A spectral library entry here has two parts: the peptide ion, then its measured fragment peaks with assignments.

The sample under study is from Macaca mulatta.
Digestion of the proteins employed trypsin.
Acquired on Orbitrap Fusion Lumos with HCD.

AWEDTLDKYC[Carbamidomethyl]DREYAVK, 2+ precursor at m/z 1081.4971
m/z:159.092; y:6.74; id:imm(W)
m/z:168.066; y:8.99
m/z:178.212; y:100.00
m/z:187.086; y:21.54
m/z:204.087; y:15.13
m/z:230.129; y:32.81; id:a2
m/z:246.182; y:13.59; id:y2
m/z:258.124; y:74.20; id:b2
m/z:290.087; y:9.88
m/z:316.130; y:7.68; id:internal-WE
m/z:317.223; y:12.01; id:y3
m/z:328.114; y:14.76
m/z:346.121; y:6.95
m/z:366.143; y:8.37
m/z:383.193; y:7.68
m/z:387.167; y:12.54; id:b3
m/z:420.477; y:7.10
m/z:441.199; y:8.68
m/z:480.280; y:10.55; id:y4
m/z:485.466; y:7.42
m/z:502.188; y:8.57; id:b4
m/z:585.231; y:13.41; id:b5-H2O
m/z:603.245; y:17.88; id:b5
m/z:666.324; y:13.81; id:y10++
m/z:699.322; y:11.02
m/z:765.425; y:42.41; id:y6
m/z:821.336; y:8.01
m/z:830.907; y:19.23; id:y13++
m/z:831.392; y:34.29
m/z:888.422; y:17.91; id:y14++
m/z:909.397; y:8.61
m/z:909.882; y:9.12
m/z:914.885; y:9.72; id:b14-NH3++
m/z:923.894; y:10.85
m/z:944.921; y:12.33
m/z:952.942; y:13.02; id:y15++
m/z:958.916; y:20.30; id:b15++
m/z:994.451; y:15.14
m/z:999.438; y:10.22; id:b16-H2O++
m/z:1008.441; y:20.41; id:b16++
m/z:1017.457; y:10.81
m/z:1017.937; y:15.17
m/z:1018.458; y:14.22
m/z:1040.493; y:27.84; id:y8
m/z:1046.481; y:14.84
m/z:1072.489; y:20.61; id:parent-H2O++
m/z:1072.997; y:33.94; id:parent-NH3++
m/z:1075.453; y:10.17
m/z:1185.548; y:9.70; id:y9-H2O
m/z:1201.500; y:14.41
m/z:1203.549; y:63.19; id:y9
m/z:1331.643; y:46.09; id:y10
m/z:1332.651; y:52.43; id:y10 isotope
m/z:1333.636; y:12.98
m/z:1397.555; y:13.88; id:b11
m/z:1429.654; y:9.24; id:y11-NH3
m/z:1446.672; y:55.13; id:y11
m/z:1530.643; y:10.00
m/z:1559.756; y:19.62; id:y12
m/z:1560.749; y:24.09; id:y12 isotope
m/z:1660.780; y:18.17; id:y13
m/z:1758.828; y:9.62; id:y14-NH3
m/z:1775.846; y:16.58; id:y14
m/z:1905.854; y:13.88
P(correct): 99%

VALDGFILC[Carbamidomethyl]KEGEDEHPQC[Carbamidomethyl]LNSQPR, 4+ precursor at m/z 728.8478
m/z:157.133; y:5.90
m/z:171.101; y:5.24
m/z:171.113; y:54.98; id:b2
m/z:175.119; y:6.82; id:y1
m/z:178.212; y:100.00
m/z:185.166; y:6.95
m/z:318.186; y:11.58
m/z:433.208; y:10.41; id:internal-LDGF
m/z:545.288; y:8.25
m/z:550.269; y:33.18; id:y9++
m/z:562.637; y:8.17
m/z:658.587; y:7.47
m/z:683.327; y:12.62; id:y11++
m/z:695.300; y:10.60; id:y17+++
m/z:732.999; y:9.02; id:y18+++
m/z:770.689; y:13.95; id:y19+++
m/z:785.356; y:10.07
m/z:820.377; y:13.84
m/z:838.723; y:21.01; id:y21+++
m/z:856.397; y:26.10; id:y7-H2O
m/z:874.409; y:10.24; id:y7
m/z:877.068; y:35.35; id:y22+++
m/z:898.388; y:16.26; id:y15++
m/z:909.755; y:11.32
m/z:914.758; y:65.67; id:y23+++
m/z:938.442; y:27.00; id:y24+++
m/z:962.438; y:17.08; id:y16++
m/z:962.918; y:9.69
m/z:1042.457; y:28.78; id:y17++
m/z:1056.501; y:14.69
m/z:1098.999; y:19.36; id:y18++
m/z:1099.516; y:72.71; id:y9
m/z:1099.981; y:14.77; id:b19++
m/z:1157.559; y:14.42
P(correct): 99%